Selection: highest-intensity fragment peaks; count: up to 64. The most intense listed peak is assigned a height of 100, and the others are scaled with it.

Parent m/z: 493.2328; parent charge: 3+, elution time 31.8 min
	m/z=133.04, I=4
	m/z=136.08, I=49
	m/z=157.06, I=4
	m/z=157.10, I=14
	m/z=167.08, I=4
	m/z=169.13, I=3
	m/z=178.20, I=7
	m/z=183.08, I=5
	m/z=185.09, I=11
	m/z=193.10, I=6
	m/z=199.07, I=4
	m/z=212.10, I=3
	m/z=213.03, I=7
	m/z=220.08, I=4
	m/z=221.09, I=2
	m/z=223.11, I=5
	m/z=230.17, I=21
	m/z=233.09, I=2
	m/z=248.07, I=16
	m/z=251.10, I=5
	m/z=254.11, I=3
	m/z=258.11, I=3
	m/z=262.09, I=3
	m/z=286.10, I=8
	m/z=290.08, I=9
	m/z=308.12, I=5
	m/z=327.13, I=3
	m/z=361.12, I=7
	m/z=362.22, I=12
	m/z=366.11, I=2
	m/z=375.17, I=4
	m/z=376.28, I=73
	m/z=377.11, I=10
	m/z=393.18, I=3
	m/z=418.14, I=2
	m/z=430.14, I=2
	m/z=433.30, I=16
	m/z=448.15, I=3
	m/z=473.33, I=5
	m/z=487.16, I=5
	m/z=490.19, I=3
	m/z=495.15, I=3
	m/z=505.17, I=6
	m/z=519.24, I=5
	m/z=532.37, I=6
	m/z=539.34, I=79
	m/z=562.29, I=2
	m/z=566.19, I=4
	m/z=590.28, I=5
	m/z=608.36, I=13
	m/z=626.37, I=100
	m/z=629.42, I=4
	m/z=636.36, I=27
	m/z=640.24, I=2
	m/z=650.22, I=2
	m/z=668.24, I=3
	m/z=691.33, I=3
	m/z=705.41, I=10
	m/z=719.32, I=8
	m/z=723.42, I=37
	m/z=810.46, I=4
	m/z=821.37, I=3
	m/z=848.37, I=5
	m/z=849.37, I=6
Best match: SC(cam)EAGYSPSYK(tmt) (confidence 0.99)
Modifications: carbamidomethylation on C2 and a TMT 6/10/11-plex tag on K11
Formula: C61[13C]4H97N14[15N]O22S
Mass error: +0.5 ppm
Explained intensity: 77%
Bond coverage: 9 of 10
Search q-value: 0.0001
Protein match: Cathepsin B (Ctsb, P10605)
Protein positions: 210-220
Taxon: Mus musculus
Precursor neutral mass: 1476.677 Da
Residues whose order the peaks leave open: S1-C2
Fragment matches: 626.37 -> y3; 539.34 -> y2; 376.28 -> y1; 136.08 -> Y immonium; 723.42 -> y4; 230.17 -> tag ion; 248.07 -> b2; 157.10 -> int. SP-28; 608.36 -> y3-18; 362.22 -> y4(2+); 185.09 -> int. SP; 705.41 -> y4-18; 377.11 -> b3; 290.08 -> int. C(cam)E; 361.12 -> int. C(cam)EA; 193.10 -> int. GY-28; 505.17 -> b5; 223.11 -> int. YS-28; 487.16 -> b5-18; 308.12 -> int. GYS; 251.10 -> int. YS; 220.08 -> a2; 133.04 -> C(cam) immonium; 167.08 -> int. SP-18; 810.46 -> y5; 448.15 -> b4; 258.11 -> int. EAG; 262.09 -> int. C(cam)E-28; 668.24 -> b6; 233.09 -> int. YS-18; 430.14 -> b4-18; 640.24 -> a6; 650.22 -> b6-18; 418.14 -> int. C(cam)EAG; 221.09 -> int. GY

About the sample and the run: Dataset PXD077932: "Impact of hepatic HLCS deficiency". Sample origin: Mus musculus. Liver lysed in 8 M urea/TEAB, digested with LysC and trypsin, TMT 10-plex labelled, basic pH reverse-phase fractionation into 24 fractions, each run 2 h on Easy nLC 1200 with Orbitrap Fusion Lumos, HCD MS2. Sample conditions: run type: fraction series; material: liver; genotype: Hlcs floxed; time: 24 h fasted; tmt mix: eGFP-injected control and iCre-injected Hlcs liver knockout; fraction: 8. Enzyme: trypsin. Acquisition details: instrument Orbitrap Fusion Lumos, fragmentation HCD.